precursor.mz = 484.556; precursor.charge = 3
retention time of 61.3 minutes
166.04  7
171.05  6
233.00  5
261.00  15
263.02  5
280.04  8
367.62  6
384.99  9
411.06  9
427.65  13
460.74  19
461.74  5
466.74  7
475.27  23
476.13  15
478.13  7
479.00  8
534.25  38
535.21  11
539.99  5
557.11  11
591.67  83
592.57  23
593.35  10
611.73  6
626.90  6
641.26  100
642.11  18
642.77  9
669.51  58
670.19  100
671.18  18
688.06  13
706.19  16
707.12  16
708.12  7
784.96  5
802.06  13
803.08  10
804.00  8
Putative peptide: LGVDFWC(cam)FHDR
ID confidence: 99%
PTMs: carbamidomethylation on C7
Molecular formula: C67H90N18O17S
Matched intensity: 47%
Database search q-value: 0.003
Measured neutral mass: 1450.646 Da
Order not fixed by the main ion series: C7-R11
Peak assignments: b2 (171.05), y5^2 (367.62), y6^2 (460.74), y7^2 (534.25), y8^2 (591.67), y9^2 (641.26), y10^2 (670.19)

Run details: The digesting enzyme was trypsin. Fragmented using CID. MS2 resolution: low (0.5 m/z tolerance).